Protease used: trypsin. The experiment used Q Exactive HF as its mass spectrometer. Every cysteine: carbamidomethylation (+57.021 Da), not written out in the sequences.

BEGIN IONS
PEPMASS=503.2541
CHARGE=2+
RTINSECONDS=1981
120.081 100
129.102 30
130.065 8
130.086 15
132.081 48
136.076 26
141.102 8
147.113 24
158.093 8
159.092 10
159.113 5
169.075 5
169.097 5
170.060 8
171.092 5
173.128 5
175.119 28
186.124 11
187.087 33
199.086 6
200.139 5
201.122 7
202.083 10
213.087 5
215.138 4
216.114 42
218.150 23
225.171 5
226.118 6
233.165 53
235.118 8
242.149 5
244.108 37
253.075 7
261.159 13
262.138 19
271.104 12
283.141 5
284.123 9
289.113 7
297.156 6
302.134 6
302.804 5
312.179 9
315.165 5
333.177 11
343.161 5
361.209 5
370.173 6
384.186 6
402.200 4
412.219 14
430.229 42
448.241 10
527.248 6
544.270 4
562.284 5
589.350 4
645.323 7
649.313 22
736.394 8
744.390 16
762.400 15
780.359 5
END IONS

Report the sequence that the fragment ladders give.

The 2+ precursor at m/z 503.2541 corresponds to a neutral mass of 1004.494 Da.

y ions, from the C-terminus, starting at water plus a proton (19.018):
y1 147.113: +128.095 = K
y2 262.138: +115.025 = D
y3 361.209: +99.071 = V
y4 448.241: +87.032 = S
y5 562.284: +114.043 = N
y6 649.313: +87.029 = S
y7 762.400: +113.087 = L/I
Subtract the last y ion from the whole peptide (MH+): 243.10 = a mass that would fit D + Q, or E + N, or G + W

These steps get as far as (243.10 Da)LSNSVDK, leaving the gaps open. Mass does not tell L from I, so L stands for either.

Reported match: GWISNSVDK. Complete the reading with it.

- GW: calculated 243.101, observed 243.10
Its calculated mass is 1004.493 Da, and the precursor gives 1004.494.

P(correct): 99%
Peak annotations:
- 147.113: y(1)
- 262.138: y(2)
- 361.209: y(3)
- 448.241: y(4)
- 562.284: y(5)
- 649.313: y(6)
- 762.400: y(7)
- 244.108: b(2)
- 129.102: y(1)-H2O
- 130.086: y(1)-NH3
- 430.229: y(4)-H2O
- 544.270: y(5)-H2O
- 744.390: y(7)-H2O
- 216.114: a(2)
- 271.104: int. SNS-H2O
- 284.123: int. SVD-H2O
- 289.113: int. SNS
- 297.156: int. ISN-H2O
- 302.134: int. SVD
- 315.165: int. ISN
- 402.200: int. ISNS
- 159.092: immonium W